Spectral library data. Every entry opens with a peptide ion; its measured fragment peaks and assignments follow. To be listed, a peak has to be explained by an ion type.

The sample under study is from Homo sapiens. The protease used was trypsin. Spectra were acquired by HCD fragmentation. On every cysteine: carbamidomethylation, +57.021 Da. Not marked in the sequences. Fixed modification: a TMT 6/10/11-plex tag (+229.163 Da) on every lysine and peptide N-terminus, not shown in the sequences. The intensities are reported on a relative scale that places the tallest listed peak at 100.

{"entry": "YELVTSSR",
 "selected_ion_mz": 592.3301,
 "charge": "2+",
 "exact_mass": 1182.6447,
 "Mz": [112.0870, 136.0758, 158.0925, 175.1190, 230.1703, 245.1241, 332.1575, 365.2386, 393.2339, 433.2057, 450.2306, 494.2812, 522.2764, 549.2999, 583.3262, 607.3654, 635.3606, 662.3839, 734.4323, 791.4291, 817.4642, 835.4771, 904.4952],
 "rel": [12, 34, 23, 55, 100, 10, 7, 7, 13, 8, 8, 7, 37, 9, 9, 8, 49, 14, 28, 34, 6, 14, 7],
 "label": ["Imm-R-NH3", "Imm-Y", "y_1-NH3", "y_1", "cleaved tag", "y_2-NH3", "y_3-NH3", "a_1", "b_1", "y_4-NH3", "y_4", "a_2", "b_2", "y_5", "precursor-H2O²⁺", "a_3", "b_3", "y_6", "b_4", "y_7", "b_5-H2O", "b_5", "b_6-H2O"]}
Confidence in the match: high

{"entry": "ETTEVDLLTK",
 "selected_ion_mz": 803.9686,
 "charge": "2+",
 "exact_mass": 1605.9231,
 "Mz": [201.1241, 215.1039, 229.1184, 230.1703, 231.0981, 314.1347, 331.2175, 332.1451, 359.2127, 376.2756, 432.2646, 445.1932, 460.2590, 477.3225, 533.3132, 543.2986, 561.3084, 572.4004, 590.4061, 662.3567, 672.3427, 690.3512, 703.4910, 789.4191, 818.5206, 886.4361, 904.4461, 1017.5262, 1130.6093],
 "rel": [4, 2, 2, 100, 4, 4, 27, 3, 32, 25, 9, 4, 16, 19, 5, 2, 11, 2, 12, 11, 4, 30, 11, 5, 6, 3, 56, 8, 5],
 "label": ["int(EV-CO)", "int(VD)", "int(EV)", "cleaved tag", "int(TE)", "int(TTE-H2O)", "a_1", "int(TTE)", "b_1", "y_1", "a_2", "int(TEVD)", "b_2", "y_2", "a_3", "b_3-H2O", "b_3", "y_3-H2O", "y_3", "a_4", "b_4-H2O", "b_4", "y_4", "b_5", "y_5", "b_6-H2O", "b_6", "b_7", "b_8"]}
Confidence in the match: high